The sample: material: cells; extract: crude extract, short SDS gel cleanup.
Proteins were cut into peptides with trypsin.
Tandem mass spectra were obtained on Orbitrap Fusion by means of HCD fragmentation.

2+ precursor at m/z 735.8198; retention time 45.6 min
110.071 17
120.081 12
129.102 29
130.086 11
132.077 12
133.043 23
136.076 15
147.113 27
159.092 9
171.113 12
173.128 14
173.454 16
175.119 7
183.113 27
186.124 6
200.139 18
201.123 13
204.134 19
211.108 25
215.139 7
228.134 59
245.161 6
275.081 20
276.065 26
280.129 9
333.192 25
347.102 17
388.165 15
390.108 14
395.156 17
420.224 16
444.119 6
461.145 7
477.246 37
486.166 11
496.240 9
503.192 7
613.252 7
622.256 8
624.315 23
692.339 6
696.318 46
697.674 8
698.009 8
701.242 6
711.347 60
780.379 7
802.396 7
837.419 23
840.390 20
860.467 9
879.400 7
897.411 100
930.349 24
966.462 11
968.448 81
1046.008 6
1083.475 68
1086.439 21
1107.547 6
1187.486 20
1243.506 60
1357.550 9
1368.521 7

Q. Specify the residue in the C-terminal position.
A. That is lysine (K).

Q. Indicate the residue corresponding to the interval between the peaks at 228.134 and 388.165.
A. gap=160.031; residue=cysteine (C) with carbamidomethylation; residue mass=160.031

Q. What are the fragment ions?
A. 147.113: y1 | 333.192: y2 | 420.224: y3 | 477.246: y4 | 624.315: y5 | 711.347: y6 | 840.390: y7 | 897.411: y8 | 968.448: y9 | 1083.475: y10 | 1243.506: y11 | 622.256: y11(2+) | 1357.550: y12 | 228.134: b2 | 388.165: b3 | 503.192: b4 | 129.102: y1-H2O | 130.086: y1-NH3 | 879.400: y8-H2O | 613.252: y11-H2O(2+) | 211.108: b2-NH3 | 486.166: b4-NH3 | 200.139: a2 | 275.081: internal NC(+57.02) | 276.065: internal C(+57.02)D | 347.102: internal C(+57.02)DA | 390.108: internal NC(+57.02)D | 461.145: internal NC(+57.02)DA | 120.081: Imm-F | 133.043: Imm-C(cam) | 159.092: Imm-W

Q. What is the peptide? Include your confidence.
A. LNC(+57.02)DAGESFGSWK
Estimated confidence: firm, 99%

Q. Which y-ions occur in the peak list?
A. y1, y2, y3, y4, y5, y6, y7, y8, y9, y10, y11 and y12.

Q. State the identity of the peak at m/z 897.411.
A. m/z: 897.411 | Ion: y8 | Description: the last 8 residues (GESFGSWK), charge 1+